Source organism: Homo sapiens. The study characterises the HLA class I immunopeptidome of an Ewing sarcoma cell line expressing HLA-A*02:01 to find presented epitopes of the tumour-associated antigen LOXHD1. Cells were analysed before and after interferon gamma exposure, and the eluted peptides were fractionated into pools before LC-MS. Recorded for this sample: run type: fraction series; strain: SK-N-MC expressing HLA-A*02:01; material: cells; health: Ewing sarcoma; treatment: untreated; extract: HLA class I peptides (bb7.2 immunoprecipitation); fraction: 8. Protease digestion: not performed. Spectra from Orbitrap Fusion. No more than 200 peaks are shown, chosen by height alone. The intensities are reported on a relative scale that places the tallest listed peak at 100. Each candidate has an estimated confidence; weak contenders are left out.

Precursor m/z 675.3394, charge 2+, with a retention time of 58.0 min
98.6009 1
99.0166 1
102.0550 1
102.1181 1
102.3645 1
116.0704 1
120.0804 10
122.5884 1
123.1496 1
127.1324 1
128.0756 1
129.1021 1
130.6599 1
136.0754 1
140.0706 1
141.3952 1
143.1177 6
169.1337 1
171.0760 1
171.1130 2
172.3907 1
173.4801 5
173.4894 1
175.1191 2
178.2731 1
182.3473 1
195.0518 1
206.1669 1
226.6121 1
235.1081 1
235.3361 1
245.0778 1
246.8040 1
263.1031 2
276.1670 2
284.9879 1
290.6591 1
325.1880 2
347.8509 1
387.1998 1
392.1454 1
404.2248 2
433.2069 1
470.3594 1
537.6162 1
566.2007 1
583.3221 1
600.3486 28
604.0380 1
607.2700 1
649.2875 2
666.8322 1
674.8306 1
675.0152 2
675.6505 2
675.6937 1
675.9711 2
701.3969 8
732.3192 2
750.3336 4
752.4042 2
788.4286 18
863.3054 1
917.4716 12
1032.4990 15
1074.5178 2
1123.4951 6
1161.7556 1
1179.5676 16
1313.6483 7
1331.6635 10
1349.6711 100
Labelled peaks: y1 +R at 175.1191, y2 +T at 276.1670, y3 +Q at 404.2248, y5 +PV at 600.3486, y6 +T at 701.3969, y7 +S at 788.4286, y8 +E at 917.4716, y9 +D at 1032.4990, y10 +F at 1179.5676, b2 +GI at 171.1130, b4 +FD at 433.2069, b6 +ES at 649.2875, b7 +T at 750.3336, b10 +PVQ at 1074.5178, y3-NH3 at 387.1998, y5-NH3 at 583.3221, b7-H2O at 732.3192, a2 at 143.1177, prec-NH3 2+ at 666.8322, prec at 1349.6711, int(FD-CO) at 235.1081, int(DE) at 245.0778, int(FD) at 263.1031, int(PVQ) at 325.1880, int(FDE) at 392.1454, immonium E at 102.0550, immonium F at 120.0804
Shortlist:
- GIFDESTPVQTR	99%
PTMs: none
Formula: C58H92N16O21
Theoretical neutral mass: 1348.6623 Da
Precursor mass error: +1.4 ppm
Matched intensity: 80%
From protein: Jupiter microtubule associated homolog 2 (JPT2, Q9H910)
Taxon: Homo sapiens
Observed mass: 1348.664 Da
Residues whose order the peaks leave open: G1-I2, P8-V9